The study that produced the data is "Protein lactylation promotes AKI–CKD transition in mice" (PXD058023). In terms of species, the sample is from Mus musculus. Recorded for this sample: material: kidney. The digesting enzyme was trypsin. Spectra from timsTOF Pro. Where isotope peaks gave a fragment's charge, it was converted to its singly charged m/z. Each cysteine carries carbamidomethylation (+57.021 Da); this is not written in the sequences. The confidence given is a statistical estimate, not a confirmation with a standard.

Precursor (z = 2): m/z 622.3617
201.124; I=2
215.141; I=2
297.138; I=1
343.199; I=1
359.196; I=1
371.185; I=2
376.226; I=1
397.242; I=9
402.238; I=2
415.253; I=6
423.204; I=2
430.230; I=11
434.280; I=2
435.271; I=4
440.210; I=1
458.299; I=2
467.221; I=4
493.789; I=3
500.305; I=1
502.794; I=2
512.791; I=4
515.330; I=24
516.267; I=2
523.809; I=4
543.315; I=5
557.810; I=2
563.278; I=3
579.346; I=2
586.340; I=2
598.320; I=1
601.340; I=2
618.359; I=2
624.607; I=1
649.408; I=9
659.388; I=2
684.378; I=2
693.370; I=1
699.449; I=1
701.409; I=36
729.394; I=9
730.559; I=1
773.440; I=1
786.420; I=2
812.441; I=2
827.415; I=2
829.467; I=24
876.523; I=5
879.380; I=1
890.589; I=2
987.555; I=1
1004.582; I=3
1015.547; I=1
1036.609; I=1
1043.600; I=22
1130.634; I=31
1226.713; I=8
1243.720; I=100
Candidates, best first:
* ISK(+86.04)QWGGLLR: highly likely, 90%
Modifications: hydroxyisobutyrylation on K3
Mass error: +0.3 ppm
Backbone bonds with an ion: 6 of 9
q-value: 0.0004
Source protein: Phospholipid scramblase 3 (Plscr3, Q9JIZ9)
Position in protein: 237-246
Protein's organism: Mus musculus
Measured neutral mass: 1242.709 Da
Residues the ladder does not order: G7-R10
Peak annotations:
1243.720 p
701.409 y(6)
1130.634 y(9)
515.330 y(5)
829.467 y(7)
1043.600 y(8)
430.230 int(SK(+86.04)Q)
729.394 b(5)
397.242 b(3)-H2O
415.253 b(3)
543.315 b(4)
786.420 b(6)
201.124 b(2)
684.378 y(6)-NH3
812.441 y(7)-NH3
343.199 int(K(+86.04)Q)